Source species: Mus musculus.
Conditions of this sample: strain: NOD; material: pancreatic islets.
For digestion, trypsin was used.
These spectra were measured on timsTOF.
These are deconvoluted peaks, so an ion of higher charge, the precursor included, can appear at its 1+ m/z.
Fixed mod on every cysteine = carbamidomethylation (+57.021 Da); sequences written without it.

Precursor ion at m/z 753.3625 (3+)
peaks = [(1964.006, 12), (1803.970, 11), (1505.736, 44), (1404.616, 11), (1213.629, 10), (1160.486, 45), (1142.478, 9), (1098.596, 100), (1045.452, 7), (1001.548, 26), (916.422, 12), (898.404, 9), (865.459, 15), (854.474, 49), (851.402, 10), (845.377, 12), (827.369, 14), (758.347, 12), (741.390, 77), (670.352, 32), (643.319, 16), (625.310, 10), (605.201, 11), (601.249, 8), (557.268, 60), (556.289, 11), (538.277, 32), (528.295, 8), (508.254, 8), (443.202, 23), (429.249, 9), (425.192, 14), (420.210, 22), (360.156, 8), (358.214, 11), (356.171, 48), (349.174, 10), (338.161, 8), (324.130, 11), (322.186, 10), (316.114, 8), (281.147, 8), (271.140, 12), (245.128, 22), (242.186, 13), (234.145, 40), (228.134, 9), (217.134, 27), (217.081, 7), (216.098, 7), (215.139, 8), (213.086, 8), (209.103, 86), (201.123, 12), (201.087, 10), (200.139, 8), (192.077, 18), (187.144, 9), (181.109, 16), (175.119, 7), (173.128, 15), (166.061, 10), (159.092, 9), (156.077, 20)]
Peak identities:
m/z 1098.596: y10
m/z 209.103: b2
m/z 741.390: y7
m/z 557.268: y5
m/z 854.474: y8
m/z 356.171: b3
m/z 1160.486: b11
m/z 234.145: y2
m/z 538.277: b5-H2O
m/z 670.352: y6
m/z 217.134: internal PF-CO
m/z 1001.548: y9
m/z 443.202: b4
m/z 420.210: y4
m/z 245.128: internal PF
m/z 181.109: a2
m/z 643.319: b6
m/z 173.128: internal SI-CO
m/z 827.369: b8-H2O
m/z 425.192: b4-H2O
m/z 845.377: b8
m/z 916.422: b9
m/z 758.347: b7
m/z 201.123: internal SI
m/z 1404.616: b13
m/z 556.289: b5
m/z 324.130: internal HAD
m/z 358.214: internal PFI
m/z 851.402: b16^2
m/z 1213.629: y11
m/z 349.174: y3
m/z 322.186: internal AIH
m/z 201.087: internal AE
m/z 625.310: b6-H2O
m/z 1142.478: b11-H2O
m/z 429.249: internal PFIA
m/z 898.404: b9-H2O
m/z 316.114: internal AED
m/z 360.156: internal DPF
m/z 528.295: a5
m/z 338.161: b3-H2O
m/z 213.086: internal DP
m/z 1045.452: b10
Interpretation: AHFSISN[Deamidated]SAEDPFIAIHADSK (confidence 99%)
PTMs: deamidation on N7
Molecular formula: C100H148N26O34